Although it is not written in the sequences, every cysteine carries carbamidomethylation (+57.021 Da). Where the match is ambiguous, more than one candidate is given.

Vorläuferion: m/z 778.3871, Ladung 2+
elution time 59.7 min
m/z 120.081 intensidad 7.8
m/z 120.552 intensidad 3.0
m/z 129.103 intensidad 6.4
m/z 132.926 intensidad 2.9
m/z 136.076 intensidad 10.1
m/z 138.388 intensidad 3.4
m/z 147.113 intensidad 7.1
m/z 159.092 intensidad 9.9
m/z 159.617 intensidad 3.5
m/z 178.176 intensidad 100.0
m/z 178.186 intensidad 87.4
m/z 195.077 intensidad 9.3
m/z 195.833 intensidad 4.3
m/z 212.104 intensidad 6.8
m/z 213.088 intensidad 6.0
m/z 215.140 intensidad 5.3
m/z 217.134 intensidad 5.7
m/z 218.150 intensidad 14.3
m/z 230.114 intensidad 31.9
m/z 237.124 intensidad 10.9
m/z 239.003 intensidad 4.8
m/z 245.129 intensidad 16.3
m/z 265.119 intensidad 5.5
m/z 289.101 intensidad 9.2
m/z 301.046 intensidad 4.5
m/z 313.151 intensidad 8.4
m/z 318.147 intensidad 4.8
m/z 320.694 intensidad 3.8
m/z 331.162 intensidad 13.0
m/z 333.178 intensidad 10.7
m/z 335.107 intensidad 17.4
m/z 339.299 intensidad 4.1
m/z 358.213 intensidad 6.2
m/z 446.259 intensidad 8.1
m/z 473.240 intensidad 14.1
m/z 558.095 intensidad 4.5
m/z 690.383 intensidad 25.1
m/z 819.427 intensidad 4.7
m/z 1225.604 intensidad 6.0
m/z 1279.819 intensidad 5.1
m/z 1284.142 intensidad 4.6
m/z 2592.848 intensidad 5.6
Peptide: TQTYATAEPFIDAK
How sure: high
Molecular formula: C70H106N16O24
Mass error: +2.0 ppm
Share of listed intensity explained: 36%
Cleavages seen: 8 of 13
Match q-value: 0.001
Specificity: one end was not made by the enzyme
Order taken from the database: T1-Q2, Y4-A7, P9-F10
Peak identities:
| m/z | ion |
|---|---|
| 120.081 | imm F |
| 129.103 | y1-H2O |
| 136.076 | imm Y |
| 147.113 | y1 |
| 212.104 | b2-H2O |
| 213.088 | b2-NH3 |
| 218.150 | y2 |
| 230.114 | b2 |
| 313.151 | b3-H2O |
| 331.162 | b3 |
| 333.178 | y3 |
| 358.213 | internal-PFI |
| 446.259 | y4 |
| 473.240 | internal-PFID |
| 690.383 | y6 |
| 819.427 | y7 |
| 1225.604 | y11 |

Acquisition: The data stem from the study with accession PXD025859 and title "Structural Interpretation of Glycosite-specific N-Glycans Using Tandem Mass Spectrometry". Sample conditions: organism: Mus musculus; material: brain; treatment: fucosidase. Digest: trypsin. For these measurements the instrument was Orbitrap Fusion Lumos and fragmentation was done by HCD.